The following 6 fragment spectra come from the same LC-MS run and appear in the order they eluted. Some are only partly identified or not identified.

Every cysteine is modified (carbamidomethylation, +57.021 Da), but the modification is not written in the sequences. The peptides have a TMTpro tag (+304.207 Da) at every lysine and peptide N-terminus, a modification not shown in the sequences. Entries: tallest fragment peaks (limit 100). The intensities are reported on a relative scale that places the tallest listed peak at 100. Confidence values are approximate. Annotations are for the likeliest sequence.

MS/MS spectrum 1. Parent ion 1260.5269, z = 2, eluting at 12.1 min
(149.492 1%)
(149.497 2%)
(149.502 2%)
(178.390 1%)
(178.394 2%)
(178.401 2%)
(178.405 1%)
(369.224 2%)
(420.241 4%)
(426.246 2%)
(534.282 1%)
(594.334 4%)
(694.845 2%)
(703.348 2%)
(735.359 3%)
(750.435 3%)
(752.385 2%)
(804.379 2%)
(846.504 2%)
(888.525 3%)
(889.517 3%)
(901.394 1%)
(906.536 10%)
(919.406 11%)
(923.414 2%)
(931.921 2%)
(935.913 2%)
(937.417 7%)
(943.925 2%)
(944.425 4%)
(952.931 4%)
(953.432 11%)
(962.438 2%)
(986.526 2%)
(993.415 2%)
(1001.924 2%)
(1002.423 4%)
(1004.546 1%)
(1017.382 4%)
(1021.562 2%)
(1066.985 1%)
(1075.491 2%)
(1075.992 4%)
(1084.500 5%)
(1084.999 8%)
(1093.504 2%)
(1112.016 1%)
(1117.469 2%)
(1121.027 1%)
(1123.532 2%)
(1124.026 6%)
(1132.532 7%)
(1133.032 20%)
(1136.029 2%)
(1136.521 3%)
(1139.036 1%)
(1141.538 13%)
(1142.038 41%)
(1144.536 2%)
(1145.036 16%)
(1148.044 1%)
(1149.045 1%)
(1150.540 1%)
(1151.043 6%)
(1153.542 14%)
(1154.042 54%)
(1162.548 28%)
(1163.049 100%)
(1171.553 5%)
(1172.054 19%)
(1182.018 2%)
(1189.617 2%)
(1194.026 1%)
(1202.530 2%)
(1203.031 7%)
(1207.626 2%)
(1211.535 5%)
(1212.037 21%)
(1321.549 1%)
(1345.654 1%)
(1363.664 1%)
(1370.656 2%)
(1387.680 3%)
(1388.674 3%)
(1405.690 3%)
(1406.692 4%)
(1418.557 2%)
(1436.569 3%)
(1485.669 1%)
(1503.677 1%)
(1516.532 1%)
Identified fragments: y3 (369.224), b1 (420.241), y4 (426.246), b2 (534.282), y6 (594.334), y13-98^2 (703.348), b4 (735.359), y7 (750.435), b5-98 (804.379), y8-17 (889.517), y8 (906.536), b6-98 (919.406), y18-98^2 (1001.924), y18-98^2 13C (1002.423), b6 (1017.382), y9 (1021.562), y11-18 (1189.617), y11 (1207.626), prec-98^2 (1211.535), y13-98 (1405.690), y13-98 13C (1406.692), y13-18 (1485.669), y13 (1503.677), b11-98 (1516.532)
Top hit: DNSNS[+79.9663]DS[+79.9663]EGEDRRPAGPPR
Certainty: 85%
Alternative assignments: DNS[+79.9663]NSDS[+79.9663]EGEDRRPAGPPR, probability 5%
The fragments leave the site open.
Modified residues: phosphorylation on S5 and phosphorylation on S7 | Matched intensity: 14% | From protein: NFATC2-interacting protein (NFATC2IP, Q8NCF5) | Position in protein: 86-104

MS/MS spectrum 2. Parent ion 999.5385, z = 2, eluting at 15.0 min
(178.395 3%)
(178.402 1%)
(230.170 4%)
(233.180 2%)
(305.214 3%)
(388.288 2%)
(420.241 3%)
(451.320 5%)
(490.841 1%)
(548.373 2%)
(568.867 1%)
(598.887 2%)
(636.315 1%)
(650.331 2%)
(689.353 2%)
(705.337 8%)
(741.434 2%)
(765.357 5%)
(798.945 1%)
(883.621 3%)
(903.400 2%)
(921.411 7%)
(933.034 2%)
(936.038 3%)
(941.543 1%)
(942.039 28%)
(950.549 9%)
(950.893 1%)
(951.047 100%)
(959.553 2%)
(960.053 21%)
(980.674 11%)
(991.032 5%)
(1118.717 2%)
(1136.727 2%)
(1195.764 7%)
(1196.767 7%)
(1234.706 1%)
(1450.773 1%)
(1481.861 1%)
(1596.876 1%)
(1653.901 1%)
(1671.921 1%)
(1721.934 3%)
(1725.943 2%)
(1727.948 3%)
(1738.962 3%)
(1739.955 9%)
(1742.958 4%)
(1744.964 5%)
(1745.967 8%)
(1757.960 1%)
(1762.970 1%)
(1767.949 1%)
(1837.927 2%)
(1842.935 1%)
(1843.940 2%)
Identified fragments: cleaved tag (305.214), b1 (420.241), y1 (451.320), b3 (636.315), b4-98 (705.337), y2 (883.621), prec-98^2 (950.549), prec-17^2 (991.032), y5 (1195.764), y5 13C (1196.767)
Top hit: DSES[+79.9663]PSQKK
Certainty: 90%
Modified residues: phosphorylation on S4 | Matched intensity: 16% | From protein: Treacle protein (TCOF1, Q13428) | Position in protein: 1468-1476

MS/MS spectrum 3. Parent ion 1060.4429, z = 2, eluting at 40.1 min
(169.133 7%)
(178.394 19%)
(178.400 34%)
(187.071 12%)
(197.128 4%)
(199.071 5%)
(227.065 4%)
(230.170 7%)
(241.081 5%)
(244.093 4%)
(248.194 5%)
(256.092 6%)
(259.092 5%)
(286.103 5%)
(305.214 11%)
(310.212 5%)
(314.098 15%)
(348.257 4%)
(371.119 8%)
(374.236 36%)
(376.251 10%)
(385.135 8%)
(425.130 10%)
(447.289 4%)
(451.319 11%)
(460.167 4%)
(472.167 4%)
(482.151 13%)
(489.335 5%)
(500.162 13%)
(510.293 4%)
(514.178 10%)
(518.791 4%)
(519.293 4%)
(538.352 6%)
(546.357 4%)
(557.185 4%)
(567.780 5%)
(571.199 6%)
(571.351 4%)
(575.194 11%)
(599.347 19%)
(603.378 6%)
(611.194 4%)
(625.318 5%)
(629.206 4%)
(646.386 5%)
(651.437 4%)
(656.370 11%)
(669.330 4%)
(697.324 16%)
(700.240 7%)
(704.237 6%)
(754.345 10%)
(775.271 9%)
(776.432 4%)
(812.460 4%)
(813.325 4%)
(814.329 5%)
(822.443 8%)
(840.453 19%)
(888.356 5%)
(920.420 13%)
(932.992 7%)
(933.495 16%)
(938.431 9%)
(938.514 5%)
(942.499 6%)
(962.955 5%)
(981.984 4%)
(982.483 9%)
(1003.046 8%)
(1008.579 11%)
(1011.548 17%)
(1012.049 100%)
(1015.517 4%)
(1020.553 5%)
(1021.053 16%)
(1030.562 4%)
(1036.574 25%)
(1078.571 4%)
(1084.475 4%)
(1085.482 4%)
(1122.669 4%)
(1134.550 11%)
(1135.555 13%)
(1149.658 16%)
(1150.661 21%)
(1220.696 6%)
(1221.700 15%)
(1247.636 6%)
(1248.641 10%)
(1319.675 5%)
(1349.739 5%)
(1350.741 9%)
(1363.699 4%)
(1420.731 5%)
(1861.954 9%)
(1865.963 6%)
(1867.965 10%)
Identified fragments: y2-18 (187.071), y3-18 (244.093), cleaved tag (305.214), internal PVL (310.212), y5-98 (460.167), internal PVLAE (510.293), y6-98 (575.194), b3-98 (599.347), internal PVLAED (625.318), b4-98 (656.370), a3 (669.330), b3 (697.324), y7-98 (704.237), b4 (754.345), y8-98 (775.271), b6-98 (840.453), y9-98 (888.356), b6-18 (920.420), b6 (938.431), b8-98 (1036.574), y11-98 (1084.475), y11-98 13C (1085.482), b8 (1134.550), b8 13C (1135.555), b9-98 (1149.658), b9-98 13C (1150.661), b10-98 (1220.696), b9 (1247.636), b11-98 (1349.739)
Top hit: S[+79.9663]PQGPSPVLAEDS[+79.9663]EGEG
Certainty: 99%
Modified residues: phosphorylation on S1 and phosphorylation on S13 | Matched intensity: 31% | From protein: Cell cycle checkpoint control protein RAD9A (RAD9A, Q99638) | Position in protein: 375-391

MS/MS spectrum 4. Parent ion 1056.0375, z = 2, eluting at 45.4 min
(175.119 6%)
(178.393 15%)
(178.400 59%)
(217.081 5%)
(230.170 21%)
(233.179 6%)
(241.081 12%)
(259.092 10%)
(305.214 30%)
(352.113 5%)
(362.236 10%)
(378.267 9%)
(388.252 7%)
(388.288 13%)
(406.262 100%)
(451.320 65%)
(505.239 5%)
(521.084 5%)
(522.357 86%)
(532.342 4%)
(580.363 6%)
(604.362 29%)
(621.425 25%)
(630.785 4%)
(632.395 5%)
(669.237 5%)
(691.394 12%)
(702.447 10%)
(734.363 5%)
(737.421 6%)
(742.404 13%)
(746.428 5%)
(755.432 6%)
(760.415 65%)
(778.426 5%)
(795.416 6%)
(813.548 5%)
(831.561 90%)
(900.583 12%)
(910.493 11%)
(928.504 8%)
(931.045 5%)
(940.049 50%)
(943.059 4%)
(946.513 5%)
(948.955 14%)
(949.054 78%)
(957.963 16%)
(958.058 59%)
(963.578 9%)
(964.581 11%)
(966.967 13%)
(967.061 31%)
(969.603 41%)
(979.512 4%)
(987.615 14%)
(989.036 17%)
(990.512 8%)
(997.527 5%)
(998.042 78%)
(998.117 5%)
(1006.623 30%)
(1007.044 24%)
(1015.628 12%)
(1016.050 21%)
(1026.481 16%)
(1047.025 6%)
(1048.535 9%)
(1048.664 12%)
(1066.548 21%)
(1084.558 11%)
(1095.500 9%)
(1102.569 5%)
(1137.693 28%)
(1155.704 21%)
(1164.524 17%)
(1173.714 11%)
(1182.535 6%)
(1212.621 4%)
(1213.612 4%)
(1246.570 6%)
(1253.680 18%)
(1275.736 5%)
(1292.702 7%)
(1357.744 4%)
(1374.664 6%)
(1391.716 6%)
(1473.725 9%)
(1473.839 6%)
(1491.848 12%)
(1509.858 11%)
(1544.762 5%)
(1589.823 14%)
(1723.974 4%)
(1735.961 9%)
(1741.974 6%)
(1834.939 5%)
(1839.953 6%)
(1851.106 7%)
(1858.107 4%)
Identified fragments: cleaved tag (305.214), a1 (378.267), b1 (406.262), y1 (451.320), y2 (522.357), b3 (604.362), y3 (621.425), b4 (691.394), b5-98 (760.415), y5 (831.561), y6-98 (900.583), b7-98 (928.504), y7-98 (987.615), prec-98^2 (1007.044), b7 (1026.481), prec-18^2 (1047.025), b8-18 (1095.500), y9-98 (1155.704), b9-98 (1182.535), y9 (1253.680)
Top hit: TPTSS[+79.9663]PASS[+79.9663]PLVAK
Certainty: 95%
Modified residues: phosphorylation on S5 and phosphorylation on S9 | Matched intensity: 38% | From protein: Ribosomal RNA processing protein 1 homolog B (RRP1B, Q14684) | Position in protein: 728-741

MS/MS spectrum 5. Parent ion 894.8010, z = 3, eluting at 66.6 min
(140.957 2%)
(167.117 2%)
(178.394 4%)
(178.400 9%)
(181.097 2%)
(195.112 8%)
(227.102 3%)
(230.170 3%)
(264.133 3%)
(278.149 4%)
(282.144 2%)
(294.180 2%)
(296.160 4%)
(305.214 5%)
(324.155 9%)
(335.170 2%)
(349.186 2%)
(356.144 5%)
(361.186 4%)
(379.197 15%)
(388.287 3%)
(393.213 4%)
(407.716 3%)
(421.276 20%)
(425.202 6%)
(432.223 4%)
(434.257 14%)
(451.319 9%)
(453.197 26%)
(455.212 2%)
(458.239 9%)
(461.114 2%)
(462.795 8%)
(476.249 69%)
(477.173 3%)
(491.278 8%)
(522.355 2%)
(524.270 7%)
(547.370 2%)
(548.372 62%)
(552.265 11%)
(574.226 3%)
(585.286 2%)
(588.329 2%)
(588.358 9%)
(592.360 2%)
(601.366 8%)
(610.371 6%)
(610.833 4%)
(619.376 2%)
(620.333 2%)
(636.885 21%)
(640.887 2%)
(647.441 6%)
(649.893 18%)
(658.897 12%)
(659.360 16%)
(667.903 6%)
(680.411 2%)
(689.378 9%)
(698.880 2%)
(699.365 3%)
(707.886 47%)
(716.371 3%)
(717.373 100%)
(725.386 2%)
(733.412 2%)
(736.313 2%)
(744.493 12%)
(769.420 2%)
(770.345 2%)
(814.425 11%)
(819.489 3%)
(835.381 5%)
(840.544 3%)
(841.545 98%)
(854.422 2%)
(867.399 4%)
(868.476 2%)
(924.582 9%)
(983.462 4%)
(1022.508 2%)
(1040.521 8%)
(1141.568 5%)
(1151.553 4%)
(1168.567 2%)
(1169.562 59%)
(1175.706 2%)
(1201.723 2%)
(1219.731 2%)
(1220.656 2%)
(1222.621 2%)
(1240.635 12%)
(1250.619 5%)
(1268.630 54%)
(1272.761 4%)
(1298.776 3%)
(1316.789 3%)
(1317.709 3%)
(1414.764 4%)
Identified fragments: internal PP-28 (167.117), internal PP (195.112), internal PE (227.102), internal PPT-18 (278.149), internal VPP (294.180), internal PPT (296.160), cleaved tag (305.214), internal PEP (324.155), internal PEE (356.144), internal PPPT (393.213), y5^2 (421.276), b1 (434.257), y1 (451.319), internal EPPE (453.197), internal PEEV (455.212), y6-98^2 (462.795), internal PPTT[+79.9663] (477.173), b2 (491.278), y2 (548.372), internal PPEEV (552.265), internal PPPTT[+79.9663] (574.226), b3 (588.329), y9-98^2 (610.371), y8^2 (610.833), y3 (647.441), y10-98^2 (658.897), y9^2 (659.360), a4 (689.378), y10-18^2 (698.880), b4-18 (699.365), y10^2 (707.886), b4 (717.373), y4 (744.493), b5 (814.425), y5 (841.545), y6-98 (924.582), b7-18 (1022.508), b7 (1040.521), a8 (1141.568), b8-18 (1151.553), b8 (1169.562), y9-98 (1219.731), y8 (1220.656), a9 (1240.635), b9-18 (1250.619), b9 (1268.630), y10-98 (1316.789), y9 (1317.709), y10 (1414.764)
Top hit: EGPEPPEEVPPPTT[+79.9663]PPVPK
Certainty: 98%
Modified residues: phosphorylation on T14 | Matched intensity: 72% | From protein: Protein PRRC2A (PRRC2A, P48634) | Position in protein: 597-615

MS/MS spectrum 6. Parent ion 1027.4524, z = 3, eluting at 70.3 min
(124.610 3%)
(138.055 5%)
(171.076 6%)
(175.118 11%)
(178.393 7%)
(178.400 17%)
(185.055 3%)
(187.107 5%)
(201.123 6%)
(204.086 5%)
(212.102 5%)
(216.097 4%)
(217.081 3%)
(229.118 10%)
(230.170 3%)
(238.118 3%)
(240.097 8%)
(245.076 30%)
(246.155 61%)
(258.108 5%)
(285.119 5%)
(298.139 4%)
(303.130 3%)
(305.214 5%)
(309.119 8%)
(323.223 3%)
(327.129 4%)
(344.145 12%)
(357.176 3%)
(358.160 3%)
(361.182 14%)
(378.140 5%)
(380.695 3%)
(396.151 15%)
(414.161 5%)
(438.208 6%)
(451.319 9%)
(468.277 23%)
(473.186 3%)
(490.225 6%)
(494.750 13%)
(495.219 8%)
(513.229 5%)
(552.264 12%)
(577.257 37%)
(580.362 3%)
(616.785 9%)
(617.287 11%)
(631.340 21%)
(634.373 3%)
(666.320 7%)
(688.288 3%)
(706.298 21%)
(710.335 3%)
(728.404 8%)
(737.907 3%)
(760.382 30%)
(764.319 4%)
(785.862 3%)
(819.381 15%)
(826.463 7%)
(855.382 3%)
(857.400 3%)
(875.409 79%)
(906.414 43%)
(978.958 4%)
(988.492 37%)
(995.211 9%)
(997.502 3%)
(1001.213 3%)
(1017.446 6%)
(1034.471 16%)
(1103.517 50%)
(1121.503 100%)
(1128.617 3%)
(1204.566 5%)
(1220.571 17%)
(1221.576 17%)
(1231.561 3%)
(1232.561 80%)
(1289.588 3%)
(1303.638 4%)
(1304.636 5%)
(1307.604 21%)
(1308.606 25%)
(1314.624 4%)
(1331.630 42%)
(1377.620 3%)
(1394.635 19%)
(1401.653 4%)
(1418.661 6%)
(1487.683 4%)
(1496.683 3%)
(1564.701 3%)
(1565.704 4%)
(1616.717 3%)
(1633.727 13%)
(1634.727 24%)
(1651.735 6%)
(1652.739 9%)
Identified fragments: y1 (175.118), internal VS (187.107), internal SL (201.123), internal SQ (216.097), internal ES (217.081), internal DL (229.118), internal ED (245.076), y2 (246.155), internal SQS-18 (285.119), internal SQS (303.130), cleaved tag (305.214), internal DLD (344.145), internal EDL (358.160), y3 (361.182), b1 (468.277), internal EDLD (473.186), y4 (490.225), y5 (577.257), b2 (631.340), y6-18 (688.288), y6 (706.298), b3 (760.382), y7 (819.381), b4-18 (857.400), b4 (875.409), y8 (906.414), b5 (988.492), y9-17 (1017.446), y9 (1034.471), b6 (1103.517), y10 (1121.503), a7 (1204.566), y11 (1220.571), y11 13C (1221.576), b7 (1232.561), y12-18 (1289.588), a8 (1303.638), a8 13C (1304.636), y12 (1307.604), y12 13C (1308.606), b8 (1331.630), y13-17 (1377.620), y13 (1394.635), b9 (1418.661), b10-98 (1487.683), y15-98 (1564.701), y15-98 13C (1565.704), y16-98 (1651.735), y16-98 13C (1652.739)
Top hit: YYEDLDEVSS[+79.9663]TSSVSQSLESEDAR
Certainty: 75%
Alternative assignments: YYEDLDEVSST[+79.9663]SSVSQSLESEDAR, probability 20%
The fragments leave the site open.
From protein: Nuclear pore complex protein Nup214 (NUP214, P35658) | Position in protein: 977-1000

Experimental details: Organism(s): Homo sapiens. Experimental condition: extract: phosphopeptide enrichment (Fe-NTA). Protease for the digest: trypsin. Precursors were fragmented using HCD; instrument: Orbitrap Fusion Lumos.